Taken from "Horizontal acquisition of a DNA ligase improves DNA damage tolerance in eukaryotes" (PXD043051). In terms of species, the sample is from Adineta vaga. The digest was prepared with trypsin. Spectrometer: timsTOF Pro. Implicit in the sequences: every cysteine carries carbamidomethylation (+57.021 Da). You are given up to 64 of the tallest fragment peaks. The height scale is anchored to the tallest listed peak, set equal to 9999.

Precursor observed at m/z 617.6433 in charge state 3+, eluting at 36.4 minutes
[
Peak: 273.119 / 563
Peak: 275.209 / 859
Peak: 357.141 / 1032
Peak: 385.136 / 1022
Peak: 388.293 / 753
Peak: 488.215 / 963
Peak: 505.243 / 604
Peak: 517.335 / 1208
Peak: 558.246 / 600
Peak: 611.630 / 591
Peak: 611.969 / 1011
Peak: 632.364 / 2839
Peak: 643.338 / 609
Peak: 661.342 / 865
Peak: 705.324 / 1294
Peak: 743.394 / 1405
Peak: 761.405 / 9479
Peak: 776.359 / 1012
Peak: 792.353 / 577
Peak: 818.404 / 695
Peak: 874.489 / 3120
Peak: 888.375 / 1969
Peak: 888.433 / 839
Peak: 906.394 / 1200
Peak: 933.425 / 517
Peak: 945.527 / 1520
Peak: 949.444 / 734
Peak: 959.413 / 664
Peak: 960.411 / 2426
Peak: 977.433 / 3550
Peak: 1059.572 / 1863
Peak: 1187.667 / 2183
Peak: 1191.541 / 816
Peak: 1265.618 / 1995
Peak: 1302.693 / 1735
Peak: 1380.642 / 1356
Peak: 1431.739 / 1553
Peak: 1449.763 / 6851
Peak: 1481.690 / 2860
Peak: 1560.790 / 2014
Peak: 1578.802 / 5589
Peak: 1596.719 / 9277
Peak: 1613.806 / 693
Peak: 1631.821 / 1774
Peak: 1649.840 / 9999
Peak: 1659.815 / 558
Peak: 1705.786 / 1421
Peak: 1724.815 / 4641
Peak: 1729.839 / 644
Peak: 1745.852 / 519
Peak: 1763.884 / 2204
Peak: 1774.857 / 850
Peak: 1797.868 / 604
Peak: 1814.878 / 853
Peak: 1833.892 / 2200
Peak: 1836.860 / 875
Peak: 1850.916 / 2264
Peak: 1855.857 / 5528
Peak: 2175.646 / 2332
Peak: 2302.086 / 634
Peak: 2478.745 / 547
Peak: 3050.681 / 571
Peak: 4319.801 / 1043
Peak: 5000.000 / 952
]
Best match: SNAEFDKNAIEDELKK
Chance of being right: 50%
Other possibilities: SNAEFDKNAIEDEIKK [50%]
Leucine and isoleucine cannot be told apart here.
Precursor neutral mass: 1849.908 Da
Peak annotations for the first candidate:
273.119 b3
275.209 y2
385.136 b4-NH3
388.293 y3
505.243 FDKN internal
517.335 y4
611.969 prec-NH3+++
632.364 y5
643.338 y11-NH3++
743.394 y6-H2O
761.405 y6
792.353 b7
874.489 y7
906.394 b8
945.527 y8
949.444 a9
960.411 b9-NH3
977.433 b9
1059.572 y9
1187.667 y10
1302.693 y11
1431.739 y12-H2O
1449.763 y12
1560.790 y13-H2O
1578.802 y13
1631.821 y14-H2O
1649.840 y14
1763.884 y15
1850.916 prec